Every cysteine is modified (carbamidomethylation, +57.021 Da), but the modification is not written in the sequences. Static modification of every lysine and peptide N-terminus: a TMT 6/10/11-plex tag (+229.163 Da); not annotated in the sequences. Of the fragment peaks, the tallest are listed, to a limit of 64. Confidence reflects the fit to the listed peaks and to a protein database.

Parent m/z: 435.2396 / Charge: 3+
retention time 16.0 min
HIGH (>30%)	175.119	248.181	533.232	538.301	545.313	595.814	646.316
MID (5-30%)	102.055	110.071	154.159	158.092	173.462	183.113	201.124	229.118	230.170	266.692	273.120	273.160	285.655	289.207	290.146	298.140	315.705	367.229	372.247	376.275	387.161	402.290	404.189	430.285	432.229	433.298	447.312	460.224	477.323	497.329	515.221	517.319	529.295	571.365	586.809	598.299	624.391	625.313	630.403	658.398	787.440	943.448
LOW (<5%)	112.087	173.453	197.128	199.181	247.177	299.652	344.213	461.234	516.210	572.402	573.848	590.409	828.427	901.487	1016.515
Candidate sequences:
1. IDSLLENDR - confident
Theoretical neutral mass: 1302.6982 Da; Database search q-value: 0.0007; Protein match: Clusterin (CLU, P10909); Residues: 159-167; Neutral mass: 1302.697 Da; Order not fixed by the main ion series: I1-S3
Fragment ions: 102.055 = immonium E, 112.087 = immonium R-NH3, 158.092 = y(1)-NH3, 175.119 = y(1), 183.113 = int. SL-H2O, 201.124 = int. SL, 230.170 = cleaved tag, 273.120 = y(2)-NH3, 290.146 = y(2), 387.161 = y(3)-NH3, 404.189 = y(3), 430.285 = a(2), 515.221 = y(4)-H2O, 516.210 = y(4)-NH3, 517.319 = a(3), 533.232 = y(4), 545.313 = b(3), 630.403 = a(4), 646.316 = y(5), 658.398 = b(4), 828.427 = y(7)-H2O, 943.448 = y(8)-H2O

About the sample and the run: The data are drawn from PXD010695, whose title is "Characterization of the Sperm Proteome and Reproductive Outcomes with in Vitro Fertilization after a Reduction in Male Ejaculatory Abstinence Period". The analysed material came from Homo sapiens. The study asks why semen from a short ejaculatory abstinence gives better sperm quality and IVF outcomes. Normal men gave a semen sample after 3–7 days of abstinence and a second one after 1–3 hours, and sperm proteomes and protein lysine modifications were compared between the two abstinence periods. Recorded for this sample: material: sperm from semen; clinical group: normal. enzyme=trypsin. Spectra were acquired by HCD fragmentation; the instrument was Orbitrap Fusion.